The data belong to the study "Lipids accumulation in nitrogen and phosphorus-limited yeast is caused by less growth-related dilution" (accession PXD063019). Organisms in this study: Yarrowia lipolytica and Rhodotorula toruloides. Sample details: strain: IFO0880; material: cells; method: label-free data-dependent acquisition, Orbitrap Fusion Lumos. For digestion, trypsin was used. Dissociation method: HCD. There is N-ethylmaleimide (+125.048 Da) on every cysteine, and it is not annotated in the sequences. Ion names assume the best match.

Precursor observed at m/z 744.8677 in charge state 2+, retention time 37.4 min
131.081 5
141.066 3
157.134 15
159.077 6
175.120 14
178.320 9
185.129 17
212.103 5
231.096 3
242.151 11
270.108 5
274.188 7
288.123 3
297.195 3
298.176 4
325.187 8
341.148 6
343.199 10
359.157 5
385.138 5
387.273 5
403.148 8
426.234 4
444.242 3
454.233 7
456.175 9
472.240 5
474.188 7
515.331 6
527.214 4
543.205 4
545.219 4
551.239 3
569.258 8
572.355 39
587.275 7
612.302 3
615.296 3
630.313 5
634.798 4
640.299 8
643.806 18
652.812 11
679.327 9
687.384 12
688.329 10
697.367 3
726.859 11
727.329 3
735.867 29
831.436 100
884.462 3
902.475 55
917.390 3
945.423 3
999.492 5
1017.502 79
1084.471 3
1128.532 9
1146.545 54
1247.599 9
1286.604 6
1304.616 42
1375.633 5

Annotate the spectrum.
m/z 131.08: int. GT-CO
m/z 141.07: int. GT-H2O
m/z 157.13: a2
m/z 159.08: int. GT
m/z 175.12: y1
m/z 185.13: b2
m/z 242.15: b3
m/z 270.11: int. GTE-H2O
m/z 274.19: y2
m/z 288.12: int. GTE
m/z 325.19: b4-H2O
m/z 343.20: b4
m/z 359.16: int. AGTE
m/z 387.27: y3
m/z 403.15: int. GTED
m/z 454.23: b5-H2O
m/z 472.24: b5
m/z 515.33: y5
m/z 569.26: b6-H2O
m/z 572.36: y6
m/z 587.28: b6
m/z 615.30: y13-H2O^2
m/z 640.30: b7-H2O
m/z 643.81: y14-H2O^2
m/z 652.81: y14^2
m/z 679.33: y15-H2O^2
m/z 687.38: y7
m/z 688.33: y15^2
m/z 727.33: b8-H2O
m/z 735.87: parent-H2O^2
m/z 831.44: y9
m/z 884.46: y10-H2O
m/z 902.48: y10
m/z 917.39: b10
m/z 999.49: y11-H2O
m/z 1017.50: y11
m/z 1084.47: b13-H2O
m/z 1128.53: y12-H2O
m/z 1146.55: y12
m/z 1247.60: y13
m/z 1286.60: y14-H2O
m/z 1304.62: y14

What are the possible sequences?
LAGTEDASGDGGALVR - almost certain

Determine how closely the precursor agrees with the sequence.
Taking 744.8681 as the calculated m/z, the error equals -0.5 ppm.